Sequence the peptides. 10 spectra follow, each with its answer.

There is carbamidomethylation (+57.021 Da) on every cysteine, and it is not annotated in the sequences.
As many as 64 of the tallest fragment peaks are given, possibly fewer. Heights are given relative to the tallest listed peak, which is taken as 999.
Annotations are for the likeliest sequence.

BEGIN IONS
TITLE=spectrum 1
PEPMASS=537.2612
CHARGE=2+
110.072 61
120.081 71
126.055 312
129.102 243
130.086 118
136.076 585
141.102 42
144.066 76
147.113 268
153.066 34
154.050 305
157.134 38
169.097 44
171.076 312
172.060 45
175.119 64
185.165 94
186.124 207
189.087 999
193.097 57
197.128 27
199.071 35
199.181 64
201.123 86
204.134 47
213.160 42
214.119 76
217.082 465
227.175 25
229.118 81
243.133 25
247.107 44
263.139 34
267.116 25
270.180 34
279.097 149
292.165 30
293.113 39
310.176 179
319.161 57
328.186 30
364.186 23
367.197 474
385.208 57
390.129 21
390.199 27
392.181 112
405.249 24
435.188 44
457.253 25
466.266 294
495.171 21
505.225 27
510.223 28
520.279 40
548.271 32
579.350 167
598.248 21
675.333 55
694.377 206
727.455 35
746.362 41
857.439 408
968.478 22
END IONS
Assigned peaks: 147.113 -> y1 +K, 310.176 -> y2 +Y, 367.197 -> y3 +G, 466.266 -> y4 +V, 579.350 -> y5 +I, 694.377 -> y6 +D, 857.439 -> y7 +Y, 217.082 -> b2 +SE, 495.171 -> b4 +YD, 129.102 -> y1-H2O, 130.086 -> y1-NH3, 292.165 -> y2-H2O, 968.478 -> y8-H2O, 199.071 -> b2-H2O, 189.087 -> a2, 185.165 -> internal IV-CO, 201.123 -> internal DI-CO, 213.160 -> internal IV, 229.118 -> internal DI, 270.180 -> internal IVG, 279.097 -> internal YD, 293.113 -> internal EY, 328.186 -> internal DIV, 385.208 -> internal DIVG, 392.181 -> internal YDI, 136.076 -> imm(Y)
Putative IDs: {"SEYDIVGYK": "99%"}
Precursor mass error: +0.1 ppm

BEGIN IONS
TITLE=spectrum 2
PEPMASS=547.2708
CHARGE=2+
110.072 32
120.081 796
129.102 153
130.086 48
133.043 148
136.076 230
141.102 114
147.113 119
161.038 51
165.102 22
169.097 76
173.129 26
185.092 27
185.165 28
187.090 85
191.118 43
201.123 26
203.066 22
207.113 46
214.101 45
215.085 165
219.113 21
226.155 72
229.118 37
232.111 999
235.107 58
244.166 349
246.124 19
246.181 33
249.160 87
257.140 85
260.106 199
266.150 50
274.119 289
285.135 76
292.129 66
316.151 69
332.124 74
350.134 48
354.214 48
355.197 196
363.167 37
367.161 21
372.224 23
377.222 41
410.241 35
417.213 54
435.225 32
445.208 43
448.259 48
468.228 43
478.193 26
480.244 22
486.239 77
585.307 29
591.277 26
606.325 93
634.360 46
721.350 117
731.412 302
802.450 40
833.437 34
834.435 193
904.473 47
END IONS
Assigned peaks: 147.113 -> y1 +K, 244.166 -> y2 +P, 372.224 -> y3 +Q, 606.325 -> y5 +SF, 721.350 -> y6 +D, 834.435 -> y7 +L, 260.106 -> b2 +CV, 129.102 -> y1-H2O, 130.086 -> y1-NH3, 226.155 -> y2-H2O, 354.214 -> y3-H2O, 355.197 -> y3-NH3, 133.043 -> a1, 232.111 -> a2, 201.123 -> internal LD-CO, 203.066 -> internal DS, 207.113 -> internal SF-CO, 229.118 -> internal LD, 235.107 -> internal SF, 316.151 -> internal LDS, 332.124 -> internal DSF-H2O, 350.134 -> internal DSF, 363.167 -> internal SFQ, 478.193 -> internal DSFQ, 120.081 -> imm(F)
Putative IDs: {"CVLDSFQPK": "99%"}
Precursor mass error: -0.3 ppm | Source protein: HEAT repeat-containing protein 1 (LOC118273315, A0A9R0DAE5) | Position in protein: 389-397 | Taxon: Spodoptera frugiperda

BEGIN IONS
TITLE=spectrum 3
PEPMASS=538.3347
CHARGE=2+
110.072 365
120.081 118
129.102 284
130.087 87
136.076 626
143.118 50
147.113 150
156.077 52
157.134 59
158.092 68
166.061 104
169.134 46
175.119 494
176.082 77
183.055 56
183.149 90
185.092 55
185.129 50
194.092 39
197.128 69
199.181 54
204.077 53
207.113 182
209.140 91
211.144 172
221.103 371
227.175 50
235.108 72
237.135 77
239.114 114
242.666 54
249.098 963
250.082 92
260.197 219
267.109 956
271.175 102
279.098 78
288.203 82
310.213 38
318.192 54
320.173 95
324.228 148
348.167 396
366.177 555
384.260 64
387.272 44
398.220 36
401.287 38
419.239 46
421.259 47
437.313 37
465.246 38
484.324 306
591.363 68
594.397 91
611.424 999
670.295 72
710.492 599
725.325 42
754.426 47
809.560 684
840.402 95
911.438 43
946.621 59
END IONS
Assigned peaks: 175.119 -> y1 +R, 288.203 -> y2 +L, 401.287 -> y3 +I, 611.424 -> y5 +PI, 710.492 -> y6 +V, 809.560 -> y7 +V, 946.621 -> y8 +H, 267.109 -> b2 +EH, 366.177 -> b3 +V, 465.246 -> b4 +V, 158.092 -> y1-NH3, 271.175 -> y2-NH3, 384.260 -> y3-NH3, 594.397 -> y5-NH3, 249.098 -> b2-H2O, 348.167 -> b3-H2O, 239.114 -> a2, 169.134 -> internal VP-CO, 183.149 -> internal PI-CO, 197.128 -> internal VP, 199.181 -> internal II-CO, 209.140 -> internal HV-CO, 211.144 -> internal PI, 227.175 -> internal II, 237.135 -> internal HV, 310.213 -> internal VPI, 324.228 -> internal PII, 437.313 -> internal PIIL, 110.072 -> imm(H)
Putative IDs: {"EHVVPIILR": "85%", "EHVVPLILR": "15%"}
Mass alone cannot separate the I and L versions.
Precursor mass error: -0.1 ppm

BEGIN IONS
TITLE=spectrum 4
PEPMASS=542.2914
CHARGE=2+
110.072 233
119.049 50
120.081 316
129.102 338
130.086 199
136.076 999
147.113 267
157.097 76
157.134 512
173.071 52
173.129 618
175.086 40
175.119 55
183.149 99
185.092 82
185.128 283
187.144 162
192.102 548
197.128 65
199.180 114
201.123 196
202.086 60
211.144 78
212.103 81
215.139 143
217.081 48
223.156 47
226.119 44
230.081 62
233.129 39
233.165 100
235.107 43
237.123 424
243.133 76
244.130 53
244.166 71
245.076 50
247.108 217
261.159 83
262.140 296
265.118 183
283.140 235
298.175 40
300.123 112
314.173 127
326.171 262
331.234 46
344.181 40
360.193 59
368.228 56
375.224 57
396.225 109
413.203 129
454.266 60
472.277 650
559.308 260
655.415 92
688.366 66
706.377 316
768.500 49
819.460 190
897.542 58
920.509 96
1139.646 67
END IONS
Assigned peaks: 147.113 -> y1 +K, 262.140 -> y2 +D, 375.224 -> y3 +L, 472.277 -> y4 +P, 559.308 -> y5 +S, 706.377 -> y6 +F, 819.460 -> y7 +I, 920.509 -> y8 +T, 265.118 -> b2 +YT, 129.102 -> y1-H2O, 130.086 -> y1-NH3, 244.130 -> y2-H2O, 454.266 -> y4-H2O, 688.366 -> y6-H2O, 247.108 -> b2-H2O, 360.193 -> b3-H2O, 237.123 -> a2, 157.097 -> internal SP-CO, 183.149 -> internal PL-CO, 185.092 -> internal SP, 187.144 -> internal TI-CO, 197.128 -> internal TI-H2O, 211.144 -> internal PL, 215.139 -> internal TI, 233.165 -> internal IF-CO, 235.107 -> internal FS, 261.159 -> internal IF, 298.175 -> internal SPL, 326.171 -> internal PLD, 413.203 -> internal SPLD, 120.081 -> imm(F), 136.076 -> imm(Y)
Putative IDs: {"YTIFSPLDK": "99%"}
Precursor mass error: +3.2 ppm

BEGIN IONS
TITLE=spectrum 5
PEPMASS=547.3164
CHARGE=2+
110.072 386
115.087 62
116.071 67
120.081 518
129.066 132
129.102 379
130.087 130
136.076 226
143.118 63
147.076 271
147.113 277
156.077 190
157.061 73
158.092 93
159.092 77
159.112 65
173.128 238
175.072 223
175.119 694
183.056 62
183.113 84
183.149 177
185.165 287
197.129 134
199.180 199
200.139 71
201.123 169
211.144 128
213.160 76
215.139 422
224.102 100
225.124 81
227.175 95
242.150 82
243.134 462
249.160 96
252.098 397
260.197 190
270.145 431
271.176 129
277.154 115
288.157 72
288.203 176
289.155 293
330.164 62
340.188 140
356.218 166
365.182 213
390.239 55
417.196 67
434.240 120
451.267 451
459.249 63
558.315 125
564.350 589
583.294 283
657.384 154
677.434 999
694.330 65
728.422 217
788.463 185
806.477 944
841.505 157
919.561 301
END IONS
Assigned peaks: 175.119 -> y1 +R, 288.203 -> y2 +L, 451.267 -> y3 +Y, 564.350 -> y4 +L, 677.434 -> y5 +L, 806.477 -> y6 +E, 919.561 -> y7 +L, 175.072 -> b2 +SS, 288.157 -> b3 +L, 417.196 -> b4 +E, 158.092 -> y1-NH3, 271.176 -> y2-NH3, 434.240 -> y3-NH3, 788.463 -> y6-H2O, 157.061 -> b2-H2O, 270.145 -> b3-H2O, 147.076 -> a2, 173.128 -> internal SL-CO, 183.113 -> internal SL-H2O, 199.180 -> internal LL-CO, 201.123 -> internal SL, 215.139 -> internal LE-CO, 225.124 -> internal LE-H2O, 227.175 -> internal LL, 243.134 -> internal LE, 249.160 -> internal LY-CO, 277.154 -> internal LY, 330.164 -> internal SLE, 356.218 -> internal LEL, 390.239 -> internal LLY, 136.076 -> imm(Y)
Putative IDs: {"SSLELLYLR": "99%"}
Precursor mass error: +0.3 ppm

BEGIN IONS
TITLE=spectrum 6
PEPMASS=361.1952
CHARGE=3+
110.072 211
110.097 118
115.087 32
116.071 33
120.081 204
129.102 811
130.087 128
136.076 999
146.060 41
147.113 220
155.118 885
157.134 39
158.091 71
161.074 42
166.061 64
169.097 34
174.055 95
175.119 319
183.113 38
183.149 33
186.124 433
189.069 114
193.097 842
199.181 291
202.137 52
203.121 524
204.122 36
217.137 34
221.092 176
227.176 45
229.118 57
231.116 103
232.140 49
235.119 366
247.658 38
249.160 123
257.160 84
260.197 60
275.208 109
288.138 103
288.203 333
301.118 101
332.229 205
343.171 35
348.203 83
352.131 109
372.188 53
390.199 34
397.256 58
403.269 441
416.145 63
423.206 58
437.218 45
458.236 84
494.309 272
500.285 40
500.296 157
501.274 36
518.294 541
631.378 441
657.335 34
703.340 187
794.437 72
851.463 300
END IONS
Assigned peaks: 147.113 -> y1 +K, 275.208 -> y2 +K, 332.229 -> y3 +G, 403.269 -> y4 +A, 202.137 -> y4²⁺, 518.294 -> y5 +D, 631.378 -> y6 +I, 794.437 -> y7 +Y, 851.463 -> y8 +G, 231.116 -> b2 +VM, 288.138 -> b3 +G, 129.102 -> y1-H2O, 130.087 -> y1-NH3, 500.285 -> y5-H2O, 203.121 -> a2, 257.160 -> internal AGK, 352.131 -> internal MGY, 372.188 -> internal DAGK, 136.076 -> imm(Y)
Putative IDs: {"VMGYIDAGKK": "99%"}
Precursor mass error: +0.0 ppm

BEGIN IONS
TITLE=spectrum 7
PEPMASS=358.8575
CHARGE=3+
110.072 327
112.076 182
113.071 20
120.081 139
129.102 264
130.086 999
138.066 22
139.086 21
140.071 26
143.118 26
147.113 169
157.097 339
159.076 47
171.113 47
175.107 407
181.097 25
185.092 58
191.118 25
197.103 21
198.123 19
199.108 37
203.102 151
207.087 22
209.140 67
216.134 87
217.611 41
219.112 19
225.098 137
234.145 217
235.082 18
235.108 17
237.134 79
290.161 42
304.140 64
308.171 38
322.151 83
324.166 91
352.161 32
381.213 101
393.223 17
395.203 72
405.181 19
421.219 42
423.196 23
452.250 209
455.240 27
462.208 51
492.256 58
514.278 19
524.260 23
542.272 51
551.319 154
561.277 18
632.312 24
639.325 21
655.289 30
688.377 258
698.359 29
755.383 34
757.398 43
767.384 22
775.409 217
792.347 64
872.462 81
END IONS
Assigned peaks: 147.113 -> y1 +K, 234.145 -> y2 +S, 381.213 -> y3 +F, 452.250 -> y4 +A, 551.319 -> y5 +V, 688.377 -> y6 +H, 775.409 -> y7 +S, 872.462 -> y8 +P, 203.102 -> b2 +TT, 129.102 -> y1-H2O, 130.086 -> y1-NH3, 216.134 -> y2-H2O, 757.398 -> y7-H2O, 185.092 -> b2-H2O, 175.107 -> a2, 143.118 -> internal VA-CO, 171.113 -> internal VA, 181.097 -> internal TP-H2O, 191.118 -> internal AF-CO, 197.103 -> internal SH-CO, 199.108 -> internal TP, 207.087 -> internal SH-H2O, 209.140 -> internal HV-CO, 219.112 -> internal AF, 225.098 -> internal SH, 235.108 -> internal FS, 237.134 -> internal HV, 304.140 -> internal PSH-H2O, 308.171 -> internal HVA, 322.151 -> internal PSH, 324.166 -> internal SHV, 395.203 -> internal SHVA, 421.219 -> internal PSHV, 423.196 -> internal TPSH, 455.240 -> internal HVAF, 492.256 -> internal PSHVA, 639.325 -> internal PSHVAF, 110.072 -> imm(H), 120.081 -> imm(F)
Putative IDs: {"TTPSHVAFSK": "99%"}
Precursor mass error: +0.1 ppm

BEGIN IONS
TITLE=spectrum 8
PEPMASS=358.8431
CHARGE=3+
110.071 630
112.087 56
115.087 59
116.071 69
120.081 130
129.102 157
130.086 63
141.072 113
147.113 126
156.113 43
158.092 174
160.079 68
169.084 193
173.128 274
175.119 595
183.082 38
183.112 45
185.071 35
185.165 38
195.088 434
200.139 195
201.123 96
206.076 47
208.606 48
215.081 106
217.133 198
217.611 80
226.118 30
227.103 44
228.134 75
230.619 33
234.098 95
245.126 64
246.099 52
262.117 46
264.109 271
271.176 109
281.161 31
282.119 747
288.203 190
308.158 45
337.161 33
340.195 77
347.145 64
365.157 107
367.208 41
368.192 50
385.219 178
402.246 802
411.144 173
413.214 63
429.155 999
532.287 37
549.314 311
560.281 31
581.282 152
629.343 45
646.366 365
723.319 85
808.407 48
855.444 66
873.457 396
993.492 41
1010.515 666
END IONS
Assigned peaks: 175.119 -> y1 +R, 288.203 -> y2 +L, 402.246 -> y3 +N, 549.314 -> y4 +F, 646.366 -> y5 +P, 195.088 -> b2 +HG, 282.119 -> b3 +S, 429.155 -> b4 +M[+15.9949], 215.081 -> b4²⁺, 158.092 -> y1-NH3, 271.176 -> y2-NH3, 385.219 -> y3-NH3, 532.287 -> y4-NH3, 629.343 -> y5-NH3, 873.457 -> y8-CH4SO, 264.109 -> b3-H2O, 365.157 -> b4-CH4SO, 411.144 -> b4-H2O, 206.076 -> b4-H2O²⁺, 723.319 -> b7-CH4SO, 200.139 -> internal NL-CO, 217.133 -> internal PF-CO, 228.134 -> internal NL, 245.126 -> internal PF, 262.117 -> internal FN, 110.071 -> imm(H), 112.087 -> imm(R-NH3), 120.081 -> imm(F)
Putative IDs: {"HGSM[+15.9949]PFNLR": "99%"}
Precursor mass error: -0.2 ppm

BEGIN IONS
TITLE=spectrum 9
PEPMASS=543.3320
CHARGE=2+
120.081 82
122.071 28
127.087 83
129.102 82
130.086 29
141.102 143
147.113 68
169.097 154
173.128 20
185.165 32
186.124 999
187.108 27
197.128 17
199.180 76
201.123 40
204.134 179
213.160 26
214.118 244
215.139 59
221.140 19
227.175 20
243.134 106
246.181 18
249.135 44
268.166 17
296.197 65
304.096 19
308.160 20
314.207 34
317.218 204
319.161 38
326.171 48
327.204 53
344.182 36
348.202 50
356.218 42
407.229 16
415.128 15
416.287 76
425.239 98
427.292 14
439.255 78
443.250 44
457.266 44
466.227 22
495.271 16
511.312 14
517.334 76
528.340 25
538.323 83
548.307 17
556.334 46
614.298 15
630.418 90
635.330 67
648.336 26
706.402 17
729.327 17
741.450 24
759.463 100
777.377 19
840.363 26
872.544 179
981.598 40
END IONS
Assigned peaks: 147.113 -> y1 +K, 204.134 -> y2 +G, 317.218 -> y3 +L, 416.287 -> y4 +V, 517.334 -> y5 +T, 630.418 -> y6 +L, 759.463 -> y7 +E, 872.544 -> y8 +L, 214.118 -> b2 +NV, 327.204 -> b3 +L, 129.102 -> y1-H2O, 130.086 -> y1-NH3, 187.108 -> y2-NH3, 741.450 -> y7-H2O, 186.124 -> a2, 173.128 -> internal TV-CO, 185.165 -> internal VL-CO, 197.128 -> internal LT-H2O, 201.123 -> internal TV, 213.160 -> internal VL, 215.139 -> internal LT, 243.134 -> internal LE, 296.197 -> internal LTV-H2O, 314.207 -> internal LTV, 326.171 -> internal ELT-H2O, 344.182 -> internal ELT, 356.218 -> internal LEL, 427.292 -> internal LTVL, 443.250 -> internal ELTV, 457.266 -> internal LELT
Putative IDs: {"NVLELTVLGK": "99%"}
Precursor mass error: +0.2 ppm | Source protein: SFRICE_003544 (LOC118265403, A0A2H1V6R5) | Position in protein: 218-227 | Taxon: Spodoptera frugiperda

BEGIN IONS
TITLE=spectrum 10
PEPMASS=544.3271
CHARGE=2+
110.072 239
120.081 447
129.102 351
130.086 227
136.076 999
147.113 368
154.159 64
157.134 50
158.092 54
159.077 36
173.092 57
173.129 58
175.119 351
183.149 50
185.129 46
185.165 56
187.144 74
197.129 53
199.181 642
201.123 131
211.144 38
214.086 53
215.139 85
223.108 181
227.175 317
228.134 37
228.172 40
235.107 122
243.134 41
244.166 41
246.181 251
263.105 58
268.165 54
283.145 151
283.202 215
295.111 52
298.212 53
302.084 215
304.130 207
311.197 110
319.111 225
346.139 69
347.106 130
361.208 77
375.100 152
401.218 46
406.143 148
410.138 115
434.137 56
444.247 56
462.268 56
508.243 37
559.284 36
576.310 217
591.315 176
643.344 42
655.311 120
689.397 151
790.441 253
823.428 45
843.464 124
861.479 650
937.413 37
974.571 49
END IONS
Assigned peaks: 175.119 -> y1 +R, 462.268 -> y4 +STV, 576.310 -> y5 +N, 689.397 -> y6 +I, 790.441 -> y7 +T, 861.479 -> y8 +A, 974.571 -> y9 +L, 227.175 -> b2 +LL, 298.212 -> b3 +A, 158.092 -> y1-NH3, 559.284 -> y5-NH3, 843.464 -> y8-H2O, 199.181 -> a2
Putative IDs: {"LLATINSTVR": "99%"}
Precursor mass error: -0.1 ppm

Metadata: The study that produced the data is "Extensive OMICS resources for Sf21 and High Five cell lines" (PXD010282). Organisms in this study: Spodoptera frugiperda and Trichoplusia ni. The sample: strain: Sf21; material: cells; extract: tryptic peptides, high pH reversed-phase prefractionated; method: MaxQuant Andromeda peak list, HCD FTMS. Digested with trypsin. Note that fragments of known charge are reported as if singly charged.